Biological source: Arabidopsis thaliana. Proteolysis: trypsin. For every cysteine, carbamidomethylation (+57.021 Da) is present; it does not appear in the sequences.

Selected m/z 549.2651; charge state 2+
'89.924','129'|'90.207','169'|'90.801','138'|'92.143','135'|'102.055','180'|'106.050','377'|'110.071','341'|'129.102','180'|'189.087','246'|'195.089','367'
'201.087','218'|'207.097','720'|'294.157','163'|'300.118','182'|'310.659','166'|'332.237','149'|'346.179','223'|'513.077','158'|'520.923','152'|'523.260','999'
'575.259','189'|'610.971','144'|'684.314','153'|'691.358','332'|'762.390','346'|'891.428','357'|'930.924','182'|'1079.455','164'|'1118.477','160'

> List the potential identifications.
{"HGVTQPAAETS": 0.99}

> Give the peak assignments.
102.06 is E immonium, 106.05 is y1, 110.07 is H immonium, 189.09 is y2-H2O, 195.09 is b2, 201.09 is int(AE), 207.10 is y2, 294.16 is b3, 310.66 is b6^2+, 346.18 is b7^2+, 523.26 is b5, 575.26 is y6, 691.36 is b7, 762.39 is b8, 891.43 is b9

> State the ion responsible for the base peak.
The signal at m/z 523.260 is annotated b5: the first 5 residues (HGVTQ), charge 1+.

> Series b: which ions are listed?
b2, b3, b5, b6, b7, b8 and b9.